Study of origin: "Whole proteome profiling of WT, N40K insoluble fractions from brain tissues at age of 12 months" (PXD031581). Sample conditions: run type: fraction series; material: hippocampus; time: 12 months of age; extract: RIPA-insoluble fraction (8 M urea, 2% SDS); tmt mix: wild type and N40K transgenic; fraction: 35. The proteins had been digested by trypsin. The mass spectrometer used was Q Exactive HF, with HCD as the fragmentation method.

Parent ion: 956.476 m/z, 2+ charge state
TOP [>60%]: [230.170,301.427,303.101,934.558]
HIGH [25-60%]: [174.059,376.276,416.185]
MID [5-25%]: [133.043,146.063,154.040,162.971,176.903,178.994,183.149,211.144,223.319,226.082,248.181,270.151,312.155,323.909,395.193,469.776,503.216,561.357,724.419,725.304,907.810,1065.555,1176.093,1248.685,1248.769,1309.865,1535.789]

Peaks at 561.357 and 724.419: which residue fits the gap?
It works out to 163.062, which fits tyrosine (Y) (residue mass 163.063).

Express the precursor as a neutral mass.
Take the m/z, subtract 1.00728, multiply what remains by 2, and you get 1910.937 Da.

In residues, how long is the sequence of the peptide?
Length: 14 residues.

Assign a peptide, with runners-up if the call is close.
(+42.01)-MELSC(+57.02)SEVPLYGQK(+229.16) - 0.99

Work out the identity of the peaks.
133.043: imm. C(cam)
146.063: a1
174.059: b1
183.149: int. PL-CO
211.144: int. PL
230.170: tag ion
303.101: b2
376.276: y1
416.185: b3
503.216: b4
561.357: y3
724.419: y4
934.558: y6